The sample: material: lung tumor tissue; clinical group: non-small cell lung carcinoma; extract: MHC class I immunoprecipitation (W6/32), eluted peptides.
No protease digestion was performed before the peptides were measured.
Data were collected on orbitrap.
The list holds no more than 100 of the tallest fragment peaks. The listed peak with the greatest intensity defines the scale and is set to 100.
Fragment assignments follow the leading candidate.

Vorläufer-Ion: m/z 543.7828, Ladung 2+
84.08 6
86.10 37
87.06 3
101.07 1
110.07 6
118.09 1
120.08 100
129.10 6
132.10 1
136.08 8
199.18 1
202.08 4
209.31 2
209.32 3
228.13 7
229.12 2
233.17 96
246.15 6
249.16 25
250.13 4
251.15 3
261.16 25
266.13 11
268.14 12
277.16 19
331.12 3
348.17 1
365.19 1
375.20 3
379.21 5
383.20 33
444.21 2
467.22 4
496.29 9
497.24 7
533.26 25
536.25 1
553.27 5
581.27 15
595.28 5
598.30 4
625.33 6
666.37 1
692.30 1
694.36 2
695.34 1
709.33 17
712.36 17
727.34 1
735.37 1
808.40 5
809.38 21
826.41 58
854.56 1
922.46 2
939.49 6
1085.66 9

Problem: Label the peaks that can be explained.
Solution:
118.09  y1
246.15  y2
383.20  y3
496.29  y4
625.33  y5
712.36  y6
826.41  y7
939.49  y8
261.16  b2
375.20  b3
228.13  y2-H2O
229.12  y2-NH3
365.19  y3-H2O
694.36  y6-H2O
695.34  y6-NH3
808.40  y7-H2O
809.38  y7-NH3
922.46  y8-NH3
233.17  a2
202.08  int. NS
251.15  int. IH
266.13  int. HQ
331.12  int. NSE
379.21  int. IHQ
444.21  int. LNSE
467.22  int. SEIH
86.10  Imm-L/I
87.06  Imm-N
101.07  Imm-Q
110.07  Imm-H
120.08  Imm-F

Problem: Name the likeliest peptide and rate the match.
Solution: FLNSEIHQV
Match confidence: very high
Alternatives: none close